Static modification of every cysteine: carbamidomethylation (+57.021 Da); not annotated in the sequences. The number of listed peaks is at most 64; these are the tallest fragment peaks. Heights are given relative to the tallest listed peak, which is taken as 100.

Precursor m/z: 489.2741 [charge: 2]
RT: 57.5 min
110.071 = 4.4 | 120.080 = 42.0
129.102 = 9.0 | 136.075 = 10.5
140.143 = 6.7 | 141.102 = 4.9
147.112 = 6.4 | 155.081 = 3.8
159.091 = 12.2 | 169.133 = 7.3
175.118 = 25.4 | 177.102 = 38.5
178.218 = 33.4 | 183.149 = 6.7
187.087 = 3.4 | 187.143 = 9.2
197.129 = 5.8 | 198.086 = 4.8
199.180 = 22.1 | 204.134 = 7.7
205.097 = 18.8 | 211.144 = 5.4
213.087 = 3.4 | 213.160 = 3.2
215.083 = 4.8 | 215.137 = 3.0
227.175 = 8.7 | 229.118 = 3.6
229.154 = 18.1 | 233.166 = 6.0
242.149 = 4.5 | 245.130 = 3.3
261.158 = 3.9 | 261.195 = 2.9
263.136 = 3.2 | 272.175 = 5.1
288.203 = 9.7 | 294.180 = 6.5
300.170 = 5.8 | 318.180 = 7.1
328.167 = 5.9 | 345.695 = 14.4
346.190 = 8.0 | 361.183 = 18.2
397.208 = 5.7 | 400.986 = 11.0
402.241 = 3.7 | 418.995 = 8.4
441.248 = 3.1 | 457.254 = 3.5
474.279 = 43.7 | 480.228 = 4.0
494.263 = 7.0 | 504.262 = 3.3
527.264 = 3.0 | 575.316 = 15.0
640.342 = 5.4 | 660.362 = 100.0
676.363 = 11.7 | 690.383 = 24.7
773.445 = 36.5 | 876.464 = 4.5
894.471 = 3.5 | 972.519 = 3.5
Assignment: GFIWWLR
Conf.: 95%
Also possible: -
Modified residues: none; Chemical formula: C51H68N12O8; Mass error: +5.5 ppm; Explained intensity: 49%; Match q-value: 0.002; Species: Homo sapiens; Order not fixed by the main ion series: G1-F2
Peak labels: 660.36: y4; 474.28: y3; 120.08: immonium F; 177.10: a2; 773.45: y5; 175.12: y1; 205.10: b2; 159.09: immonium W; 288.20: y2; 318.18: b3; 233.17: int(FI-CO); 300.17: b3-H2O; 261.16: int(FI); 457.25: y3-NH3; 187.09: b2-H2O; 504.26: b4

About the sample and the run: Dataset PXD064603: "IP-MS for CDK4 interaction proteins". The material is from Homo sapiens. Flag immunoprecipitation-mass spectrometry was used to find proteins that interact with CDK4, seeking deubiquitinases that control CDK4 stability. HEK-293T cells were transfected with Flag-tagged CDK4 or an empty Flag vector and the anti-Flag pull-downs were compared. The sample: strain: HEK-293T; material: cells; genotype: Flag-CDK4 overexpression; treatment: anti-Flag immunoprecipitation; time: 48 h after transfection; extract: Flag M2-agarose pull-down, SDS-PAGE. Digestion of the proteins employed trypsin. The fragmentation method was HCD, and the measurements were made on Orbitrap Fusion Lumos.